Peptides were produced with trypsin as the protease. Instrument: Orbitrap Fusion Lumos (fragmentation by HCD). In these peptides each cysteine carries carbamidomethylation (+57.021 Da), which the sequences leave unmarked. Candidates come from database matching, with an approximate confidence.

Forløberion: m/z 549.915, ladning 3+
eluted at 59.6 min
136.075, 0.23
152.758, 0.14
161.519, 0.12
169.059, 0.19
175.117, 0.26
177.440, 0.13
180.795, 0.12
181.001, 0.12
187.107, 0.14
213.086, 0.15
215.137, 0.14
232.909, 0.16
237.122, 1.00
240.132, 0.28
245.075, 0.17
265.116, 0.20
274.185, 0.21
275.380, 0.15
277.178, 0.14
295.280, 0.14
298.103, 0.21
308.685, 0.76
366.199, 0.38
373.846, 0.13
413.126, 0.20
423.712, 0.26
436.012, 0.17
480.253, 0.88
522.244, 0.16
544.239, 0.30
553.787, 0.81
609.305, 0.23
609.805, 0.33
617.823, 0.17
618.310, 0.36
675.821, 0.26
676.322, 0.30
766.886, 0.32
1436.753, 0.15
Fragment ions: y1 +R (175.117) | y2 +V (274.185) | y4^2 +WR (308.685) | y5^2 +D (366.199) | y6^2 +D (423.712) | y7^2 +L (480.253) | y8^2 +F (553.787) | y9^2 +E (618.310) | y10^2 +D (675.821) | b2 +(pyro)-EG (169.059) | b3 +E (298.103) | b4 +D (413.126) | y9-H2O^2 (609.305) | p-NH3^3 (544.239) | ED internal (245.075) | y9-H2O^2 M+1 (609.805) | y10^2 M+1 (676.322)
Leading candidate: (pyro)-EGEDEFLDDWRVR
Confidence: 75%
Runners-up: none of these 25%
Precursor neutral mass: 1646.723 Da